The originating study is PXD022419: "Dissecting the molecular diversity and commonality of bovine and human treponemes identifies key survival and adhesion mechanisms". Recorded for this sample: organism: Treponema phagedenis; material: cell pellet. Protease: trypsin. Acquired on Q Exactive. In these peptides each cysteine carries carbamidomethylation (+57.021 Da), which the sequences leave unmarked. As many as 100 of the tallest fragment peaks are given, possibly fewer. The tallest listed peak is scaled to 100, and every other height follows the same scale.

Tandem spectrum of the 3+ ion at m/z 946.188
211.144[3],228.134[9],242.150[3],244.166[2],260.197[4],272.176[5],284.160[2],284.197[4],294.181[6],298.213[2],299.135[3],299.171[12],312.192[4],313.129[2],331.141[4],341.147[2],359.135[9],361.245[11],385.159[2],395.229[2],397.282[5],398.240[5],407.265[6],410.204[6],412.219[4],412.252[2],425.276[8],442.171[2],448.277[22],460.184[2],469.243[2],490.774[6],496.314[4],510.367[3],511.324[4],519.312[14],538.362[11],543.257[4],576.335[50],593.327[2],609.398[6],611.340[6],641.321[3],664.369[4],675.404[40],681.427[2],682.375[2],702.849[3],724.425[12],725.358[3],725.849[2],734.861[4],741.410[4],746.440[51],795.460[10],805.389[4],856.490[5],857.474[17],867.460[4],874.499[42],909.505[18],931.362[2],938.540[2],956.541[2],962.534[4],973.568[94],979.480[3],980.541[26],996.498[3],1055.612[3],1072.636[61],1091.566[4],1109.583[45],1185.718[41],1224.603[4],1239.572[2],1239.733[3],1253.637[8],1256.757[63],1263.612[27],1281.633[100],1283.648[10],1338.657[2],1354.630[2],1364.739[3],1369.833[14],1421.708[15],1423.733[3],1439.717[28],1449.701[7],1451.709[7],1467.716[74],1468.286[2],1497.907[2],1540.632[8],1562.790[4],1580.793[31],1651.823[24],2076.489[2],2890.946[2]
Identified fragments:
mz,ion
260.197,y2 +IK
361.245,y3 +T
448.277,y4 +S
519.312,y5 +A
576.335,y6 +G
675.404,y7 +V
746.440,y8 +A
874.499,y9 +Q
973.568,y10 +V
1072.636,y11 +V
1185.718,y12 +L
1256.757,y13 +A
1369.833,y14 +I
211.144,b2 +IP
425.276,b4 +LT
538.362,b5 +I
609.398,b6 +A
724.425,b7 +D
795.460,b8 +A
909.505,b9 +N
980.541,b10 +A
1109.583,b11 +E
1224.603,b12 +D
1281.633,b13 +G
1467.716,b14 +W
1580.793,b15 +I
1651.823,b16 +A
856.490,y9-H2O
857.474,y9-NH3
956.541,y10-NH3
1055.612,y11-NH3
1239.733,y13-NH3
407.265,b4-H2O
962.534,b10-H2O
1091.566,b11-H2O
1263.612,b13-H2O
1449.701,b14-H2O
1562.790,b15-H2O
397.282,a4
510.367,a5
1253.637,a13
1439.717,a14
228.134,VQ internal
284.197,ALV internal
294.181,PLT-H2O internal
298.213,IAL internal
299.171,VQA internal
312.192,PLT internal
359.135,DGW internal
398.240,VVQA internal
496.314,PLTIA internal
611.340,PLTIAD internal
First choice: IPLTIADANAEDGWIALVVQAVGASTIK, 0.90
PTMs: none
Calculated mass: 2835.5382 Da
Backbone bonds with an ion: 24 of 27
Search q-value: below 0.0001
From protein: Sulfide dehydrogenase subunit beta (sudB, A0A0B7GTU7)
Protein positions: 46-73
Stretches of unproven order: I1-P2, L3-T4, I27-K28